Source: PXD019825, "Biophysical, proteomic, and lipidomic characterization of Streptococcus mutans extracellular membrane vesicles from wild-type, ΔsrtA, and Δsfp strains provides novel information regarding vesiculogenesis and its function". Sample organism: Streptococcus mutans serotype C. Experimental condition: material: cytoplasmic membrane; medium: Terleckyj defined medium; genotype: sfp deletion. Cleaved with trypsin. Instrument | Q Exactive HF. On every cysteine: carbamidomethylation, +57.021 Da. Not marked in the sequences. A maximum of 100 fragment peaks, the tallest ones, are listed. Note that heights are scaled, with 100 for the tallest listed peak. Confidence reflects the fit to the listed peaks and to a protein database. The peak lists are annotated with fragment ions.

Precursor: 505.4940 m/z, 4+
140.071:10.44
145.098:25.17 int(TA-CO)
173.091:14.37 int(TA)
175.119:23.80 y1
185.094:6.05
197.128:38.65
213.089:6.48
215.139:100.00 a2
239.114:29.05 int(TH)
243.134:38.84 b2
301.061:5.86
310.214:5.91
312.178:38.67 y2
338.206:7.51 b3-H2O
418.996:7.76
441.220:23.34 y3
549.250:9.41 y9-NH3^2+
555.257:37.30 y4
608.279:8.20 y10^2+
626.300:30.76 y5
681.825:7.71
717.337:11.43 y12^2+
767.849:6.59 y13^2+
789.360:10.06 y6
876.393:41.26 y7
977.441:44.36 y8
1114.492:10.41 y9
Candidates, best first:
#1 ELLETAFTHTSYANEHR | 0.99
Modified residues: none
Intensity explained: 85%
Bonds covered: 13 of 16
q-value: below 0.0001
Organism: Streptococcus mutans
Residues whose order the peaks leave open: E1-L2, L3-E4, A6-F7